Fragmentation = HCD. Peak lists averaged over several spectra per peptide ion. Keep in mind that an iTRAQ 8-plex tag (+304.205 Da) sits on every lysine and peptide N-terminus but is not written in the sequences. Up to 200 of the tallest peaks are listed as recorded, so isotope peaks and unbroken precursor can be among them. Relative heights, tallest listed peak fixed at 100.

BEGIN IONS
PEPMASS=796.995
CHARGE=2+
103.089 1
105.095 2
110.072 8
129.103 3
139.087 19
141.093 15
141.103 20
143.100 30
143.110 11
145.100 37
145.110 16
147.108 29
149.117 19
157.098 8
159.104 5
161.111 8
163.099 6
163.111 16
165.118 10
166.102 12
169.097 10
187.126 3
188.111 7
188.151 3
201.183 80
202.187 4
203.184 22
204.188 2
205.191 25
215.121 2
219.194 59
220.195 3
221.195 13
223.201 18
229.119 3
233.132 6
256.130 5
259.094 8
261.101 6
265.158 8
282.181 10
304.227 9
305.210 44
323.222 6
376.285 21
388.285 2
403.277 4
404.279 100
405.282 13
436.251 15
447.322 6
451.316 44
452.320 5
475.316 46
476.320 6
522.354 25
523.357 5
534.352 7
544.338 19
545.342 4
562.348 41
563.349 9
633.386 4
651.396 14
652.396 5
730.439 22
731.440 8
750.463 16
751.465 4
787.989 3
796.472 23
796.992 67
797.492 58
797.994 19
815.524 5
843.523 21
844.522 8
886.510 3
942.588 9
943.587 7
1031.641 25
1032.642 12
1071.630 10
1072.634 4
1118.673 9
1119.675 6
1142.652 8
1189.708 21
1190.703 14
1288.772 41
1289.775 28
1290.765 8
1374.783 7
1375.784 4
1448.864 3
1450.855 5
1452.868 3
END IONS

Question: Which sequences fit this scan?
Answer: VASPAIVEAK
Assignment confidence: 0.99
Next best: none found

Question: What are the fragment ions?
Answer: 256.130 (int(ASP)) | 282.181 (int(PAI)) | 305.210 (cleaved tag) | 376.285 (a1) | 404.279 (b1) | 405.282 (b1+i) | 447.322 (a2) | 451.316 (y1) | 452.320 (y1+i) | 475.316 (b2) | 476.320 (b2+i) | 522.354 (y2) | 523.357 (y2+i) | 534.352 (a3) | 544.338 (b3-18) | 545.342 (b3-18+i) | 562.348 (b3) | 563.349 (b3+i) | 633.386 (y3-18) | 651.396 (y3) | 652.396 (y3+i) | 730.439 (b5) | 731.440 (b5+i) | 750.463 (y4) | 751.465 (y4+i) | 787.989 (p-18^2) | 796.992 (p^2) | 797.492 (p^2+i) | 797.994 (p^2+2i) | 815.524 (a6) | 843.523 (b6) | 844.522 (b6+i) | 942.588 (b7) | 943.587 (b7+i) | 1031.641 (y7) | 1032.642 (y7+i) | 1071.630 (b8) | 1072.634 (b8+i) | 1118.673 (y8) | 1119.675 (y8+i) | 1189.708 (y9) | 1190.703 (y9+i)